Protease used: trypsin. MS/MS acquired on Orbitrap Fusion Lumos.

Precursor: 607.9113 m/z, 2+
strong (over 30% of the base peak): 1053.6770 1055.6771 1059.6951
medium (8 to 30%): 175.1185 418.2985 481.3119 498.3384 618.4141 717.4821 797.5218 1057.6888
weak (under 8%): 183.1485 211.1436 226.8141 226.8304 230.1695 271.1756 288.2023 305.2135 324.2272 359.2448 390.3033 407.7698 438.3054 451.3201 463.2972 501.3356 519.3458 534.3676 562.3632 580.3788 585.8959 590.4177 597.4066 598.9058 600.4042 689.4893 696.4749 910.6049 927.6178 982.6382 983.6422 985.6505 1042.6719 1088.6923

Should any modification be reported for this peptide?
Yes. To report: a TMTpro tag on the N-terminus.

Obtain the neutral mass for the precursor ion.
It is 1213.808 Da, since (m/z − 1.00728) × 2 gives that value.

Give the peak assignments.
y1 +R 175.1185, y2 +L 288.2023, y4 +PI 498.3384, y5 +V 597.4066, y6 +V 696.4749, y7 +T 797.5218, b1 +(tmtpro)-I 418.2985, b2 +T 519.3458, b3 +V 618.4141, b4 +V 717.4821, b6 +PI 927.6178, y2-NH3 271.1756, y4-NH3 481.3119, y5-NH3 580.3788, b2-H2O 501.3356, b3-H2O 600.4042, a1 390.3033, a3 590.4177, a4 689.4893, p-H2O++ 598.9058, PIL internal 324.2272, whole tag 305.2135

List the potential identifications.
(tmtpro)-ITVVPILR (99%)

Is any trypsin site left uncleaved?
No missed cleavages.

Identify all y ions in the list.
y1, y2, y4, y5, y6 and y7.

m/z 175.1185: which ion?
The ion observed at m/z 175.1185 is y1. It represents the last residue (R), charge 1+.

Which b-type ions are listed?
b1, b2, b3, b4 and b6.